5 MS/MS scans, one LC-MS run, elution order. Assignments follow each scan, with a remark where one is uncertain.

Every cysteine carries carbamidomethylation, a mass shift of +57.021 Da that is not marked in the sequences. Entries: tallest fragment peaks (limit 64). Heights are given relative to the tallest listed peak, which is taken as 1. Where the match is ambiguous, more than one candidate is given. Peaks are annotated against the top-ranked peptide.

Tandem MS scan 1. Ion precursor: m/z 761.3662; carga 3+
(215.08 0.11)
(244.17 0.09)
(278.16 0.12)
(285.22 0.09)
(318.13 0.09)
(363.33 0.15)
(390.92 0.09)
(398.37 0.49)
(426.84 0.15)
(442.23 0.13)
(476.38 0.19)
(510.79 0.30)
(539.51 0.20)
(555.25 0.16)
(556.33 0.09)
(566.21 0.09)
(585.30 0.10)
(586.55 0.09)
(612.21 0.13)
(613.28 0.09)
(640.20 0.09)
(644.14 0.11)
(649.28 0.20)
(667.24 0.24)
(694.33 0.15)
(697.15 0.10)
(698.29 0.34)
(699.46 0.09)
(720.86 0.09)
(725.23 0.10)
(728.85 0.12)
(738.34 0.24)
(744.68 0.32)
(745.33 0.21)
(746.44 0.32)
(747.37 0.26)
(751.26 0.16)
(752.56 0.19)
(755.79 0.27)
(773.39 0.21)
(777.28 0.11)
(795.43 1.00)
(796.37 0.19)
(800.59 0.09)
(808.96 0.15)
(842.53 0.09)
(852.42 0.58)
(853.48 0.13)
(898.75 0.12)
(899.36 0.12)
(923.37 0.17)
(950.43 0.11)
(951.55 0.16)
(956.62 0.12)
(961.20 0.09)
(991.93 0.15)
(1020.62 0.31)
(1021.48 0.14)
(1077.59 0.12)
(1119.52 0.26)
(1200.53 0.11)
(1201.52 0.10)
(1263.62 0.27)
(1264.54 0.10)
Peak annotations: 285.22 = y5++, 442.23 = y8++ +KGE, 744.68 = y16++, 795.43 = b9+, 398.37 = b9++, 852.42 = b10+ +G, 426.84 = b10++, 923.37 = b11+ +A, 1020.62 = b12+ +P, 510.79 = b12++, 1077.59 = b13+ +G, 539.51 = b13++, 738.34 = y7-NH3+, 698.29 = y6+ or b8+, 796.37 = b9+ M+1, 853.48 = b10+ M+1, 1021.48 = b12+ M+1
Suggested sequence: GPM[+15.9949]GPKGGPGAPGAPGPKGESGDYK
Est. probability: 85%
Other contenders: none found

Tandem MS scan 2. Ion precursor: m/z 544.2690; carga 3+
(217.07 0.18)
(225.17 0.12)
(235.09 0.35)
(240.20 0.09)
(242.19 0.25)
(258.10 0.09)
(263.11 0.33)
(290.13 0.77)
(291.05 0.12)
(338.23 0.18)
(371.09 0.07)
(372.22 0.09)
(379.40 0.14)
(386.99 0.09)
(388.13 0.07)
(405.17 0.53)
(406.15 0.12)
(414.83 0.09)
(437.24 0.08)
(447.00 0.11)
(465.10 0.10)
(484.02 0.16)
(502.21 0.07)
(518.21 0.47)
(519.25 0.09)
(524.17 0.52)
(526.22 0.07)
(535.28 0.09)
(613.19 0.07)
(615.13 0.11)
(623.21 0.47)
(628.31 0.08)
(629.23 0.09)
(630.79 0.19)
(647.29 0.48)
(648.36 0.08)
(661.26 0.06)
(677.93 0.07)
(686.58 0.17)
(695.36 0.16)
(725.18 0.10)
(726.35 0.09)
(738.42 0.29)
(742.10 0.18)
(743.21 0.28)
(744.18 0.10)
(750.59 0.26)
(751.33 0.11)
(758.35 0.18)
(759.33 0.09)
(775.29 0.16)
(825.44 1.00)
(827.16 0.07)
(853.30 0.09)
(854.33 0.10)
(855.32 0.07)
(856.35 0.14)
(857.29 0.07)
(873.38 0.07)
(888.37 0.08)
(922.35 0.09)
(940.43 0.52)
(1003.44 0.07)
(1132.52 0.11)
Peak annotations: 725.18 = y6+, 856.35 = y7+ +M, 372.22 = y9+++ +KE, 258.10 = b2+ +QE, 405.17 = b3+ +M[+15.9949], 518.21 = b4+ +L, 775.29 = b6+ +KE, 1003.44 = b8+ +MP, 502.21 = b8++, 623.21 = b10++ +LQ, 629.23 = b5-NH3+, 888.37 = b7-H2O+, 386.99 = y3+ or b3-H2O+, 406.15 = b3+ M+1, 519.25 = b4+ M+1, 857.29 = y7+ M+1
Suggested sequence: QEM[+15.9949]LKEMPLQDPR
Est. probability: 75%
Other contenders: QEMLKEM[+15.9949]PLQDPR - 20%
The peaks do not settle the modification site.

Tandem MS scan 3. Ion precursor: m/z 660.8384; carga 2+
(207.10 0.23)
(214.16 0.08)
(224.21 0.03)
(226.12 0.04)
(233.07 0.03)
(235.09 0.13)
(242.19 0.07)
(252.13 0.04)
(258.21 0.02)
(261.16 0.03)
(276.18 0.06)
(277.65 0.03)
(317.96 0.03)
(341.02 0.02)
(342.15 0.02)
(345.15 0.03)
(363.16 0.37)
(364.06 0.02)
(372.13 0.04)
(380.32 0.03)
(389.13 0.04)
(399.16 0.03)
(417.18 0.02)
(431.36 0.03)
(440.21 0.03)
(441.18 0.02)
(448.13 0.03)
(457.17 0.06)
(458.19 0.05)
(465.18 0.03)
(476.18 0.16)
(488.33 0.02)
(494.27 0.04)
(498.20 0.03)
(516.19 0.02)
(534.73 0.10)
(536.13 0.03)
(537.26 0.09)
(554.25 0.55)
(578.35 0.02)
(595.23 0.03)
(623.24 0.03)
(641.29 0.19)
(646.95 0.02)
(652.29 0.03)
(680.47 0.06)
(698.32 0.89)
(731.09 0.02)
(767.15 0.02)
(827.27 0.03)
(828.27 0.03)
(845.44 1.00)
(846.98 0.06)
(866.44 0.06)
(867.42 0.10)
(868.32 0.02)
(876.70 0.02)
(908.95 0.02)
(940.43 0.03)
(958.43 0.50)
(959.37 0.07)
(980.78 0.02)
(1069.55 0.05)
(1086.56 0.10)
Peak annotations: 698.32 = y6+, 845.44 = y7+ +F, 958.43 = y8+ +L, 363.16 = b3+ +KYA, 476.18 = b4+ +L, 623.24 = b5+ +F, 827.27 = y7-H2O+, 940.43 = y8-H2O+, 345.15 = b3-H2O+, 866.44 = a8+, 364.06 = b3+ M+1, 959.37 = y8+ M+1
Suggested sequence: KYALFSPSDHR
Est. probability: 70%
Other contenders: none found

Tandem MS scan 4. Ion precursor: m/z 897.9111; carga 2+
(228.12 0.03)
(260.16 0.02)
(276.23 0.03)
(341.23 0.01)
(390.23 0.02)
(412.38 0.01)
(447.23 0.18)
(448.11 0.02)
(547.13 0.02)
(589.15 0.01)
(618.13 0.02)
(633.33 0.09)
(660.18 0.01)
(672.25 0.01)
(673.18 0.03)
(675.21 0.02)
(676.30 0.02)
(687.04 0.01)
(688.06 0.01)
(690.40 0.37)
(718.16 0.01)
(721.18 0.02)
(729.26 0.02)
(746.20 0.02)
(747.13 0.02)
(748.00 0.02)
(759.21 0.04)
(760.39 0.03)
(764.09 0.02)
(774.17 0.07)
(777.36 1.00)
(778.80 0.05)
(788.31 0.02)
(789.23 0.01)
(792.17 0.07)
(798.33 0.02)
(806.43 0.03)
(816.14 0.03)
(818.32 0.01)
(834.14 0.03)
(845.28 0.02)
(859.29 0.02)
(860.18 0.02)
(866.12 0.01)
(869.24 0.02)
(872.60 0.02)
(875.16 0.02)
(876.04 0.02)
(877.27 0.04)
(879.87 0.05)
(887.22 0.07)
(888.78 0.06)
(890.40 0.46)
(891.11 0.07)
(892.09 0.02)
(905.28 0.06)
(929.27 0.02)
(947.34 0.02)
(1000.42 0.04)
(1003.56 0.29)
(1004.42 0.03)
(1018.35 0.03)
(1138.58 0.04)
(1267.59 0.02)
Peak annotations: 905.28 = y9+, 633.33 = b7+, 690.40 = b8+ +G, 890.40 = b10+ +AE, 228.12 = y2-H2O+, 673.18 = b8-NH3+, 872.60 = b10-H2O+, 390.23 = a5+
Suggested sequence: TGTTGQSGAESGTTEPSAR
Est. probability: 90%
Other contenders: none found

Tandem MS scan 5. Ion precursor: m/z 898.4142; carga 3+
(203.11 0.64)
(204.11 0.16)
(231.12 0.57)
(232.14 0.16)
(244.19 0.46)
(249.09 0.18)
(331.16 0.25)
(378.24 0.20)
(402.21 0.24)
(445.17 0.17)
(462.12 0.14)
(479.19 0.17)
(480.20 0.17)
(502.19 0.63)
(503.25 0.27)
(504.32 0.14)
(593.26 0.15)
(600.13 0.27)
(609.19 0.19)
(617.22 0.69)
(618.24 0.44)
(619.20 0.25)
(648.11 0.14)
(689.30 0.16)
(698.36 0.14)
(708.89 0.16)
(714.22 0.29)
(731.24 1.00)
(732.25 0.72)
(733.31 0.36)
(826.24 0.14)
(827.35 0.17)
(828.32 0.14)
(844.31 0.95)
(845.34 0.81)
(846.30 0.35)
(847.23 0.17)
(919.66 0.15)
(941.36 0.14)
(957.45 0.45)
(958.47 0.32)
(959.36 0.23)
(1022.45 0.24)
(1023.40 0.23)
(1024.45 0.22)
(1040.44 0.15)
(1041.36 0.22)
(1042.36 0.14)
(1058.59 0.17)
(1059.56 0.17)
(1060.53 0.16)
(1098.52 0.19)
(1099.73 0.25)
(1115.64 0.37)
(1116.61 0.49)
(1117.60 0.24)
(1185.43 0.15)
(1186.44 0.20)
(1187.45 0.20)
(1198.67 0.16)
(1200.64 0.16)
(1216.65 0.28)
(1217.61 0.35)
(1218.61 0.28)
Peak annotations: no ion series assigned
Suggested sequence: none found

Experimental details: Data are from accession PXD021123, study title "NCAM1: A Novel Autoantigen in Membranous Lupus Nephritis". The sample originates from Homo sapiens. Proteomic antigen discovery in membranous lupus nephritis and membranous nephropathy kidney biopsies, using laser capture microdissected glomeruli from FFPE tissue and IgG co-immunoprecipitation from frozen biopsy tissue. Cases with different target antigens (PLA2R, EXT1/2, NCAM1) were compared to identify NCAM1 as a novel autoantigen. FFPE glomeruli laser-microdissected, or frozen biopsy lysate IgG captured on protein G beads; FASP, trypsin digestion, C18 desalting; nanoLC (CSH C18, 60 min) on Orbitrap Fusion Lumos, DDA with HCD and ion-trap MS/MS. The sample was digested using trypsin. The peptides were measured on Orbitrap Fusion Lumos. Expect fragment mass errors of up to 0.5 m/z.